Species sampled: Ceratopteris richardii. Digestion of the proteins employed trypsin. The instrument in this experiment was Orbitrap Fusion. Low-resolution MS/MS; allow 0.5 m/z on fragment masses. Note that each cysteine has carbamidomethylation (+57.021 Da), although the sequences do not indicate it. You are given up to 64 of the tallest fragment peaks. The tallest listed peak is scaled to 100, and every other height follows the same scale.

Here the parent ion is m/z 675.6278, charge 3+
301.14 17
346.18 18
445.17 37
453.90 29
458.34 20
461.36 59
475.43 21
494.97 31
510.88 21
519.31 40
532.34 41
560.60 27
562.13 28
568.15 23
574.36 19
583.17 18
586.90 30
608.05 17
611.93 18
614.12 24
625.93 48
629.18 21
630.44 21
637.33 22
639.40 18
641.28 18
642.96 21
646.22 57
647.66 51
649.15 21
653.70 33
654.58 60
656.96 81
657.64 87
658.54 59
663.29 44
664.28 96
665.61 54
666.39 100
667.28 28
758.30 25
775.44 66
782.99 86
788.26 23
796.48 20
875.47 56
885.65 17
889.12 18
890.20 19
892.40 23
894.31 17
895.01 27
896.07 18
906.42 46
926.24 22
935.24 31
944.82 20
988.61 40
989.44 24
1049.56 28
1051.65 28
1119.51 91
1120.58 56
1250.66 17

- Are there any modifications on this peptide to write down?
  None.

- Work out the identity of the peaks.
  b10 1119.51
b14++ 782.99
y7 775.44
y4 461.36
y6 646.22
b10 iso1 1120.58
b8 875.47
b11++ 625.93
y8 906.42
y5 532.34
y9++ 519.31
b9 988.61
b4 445.17
b9++ 494.97
y8++ 453.90
b10++ 560.60
y7-NH3 758.30
b9 iso1 989.44
b17++ 926.24
b5 574.36
y3 346.18
b11 1250.66

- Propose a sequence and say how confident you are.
  * PFISEGEDLMMENADNGR (prob. 0.99)

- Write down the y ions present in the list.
  y3, y4, y5, y6, y7, y8 and y9.

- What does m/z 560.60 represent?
  That's b10++ at m/z 560.60, in other words the first 10 residues (PFISEGEDLM), charge 2+.

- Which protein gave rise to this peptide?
  Uncharacterized protein (KP509_21G006600, A0A8T2SAN4), residues 291 to 308 (other genes whose proteins hold it: 8).

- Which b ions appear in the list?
  b4, b5, b8, b9, b10, b11, b14 and b17.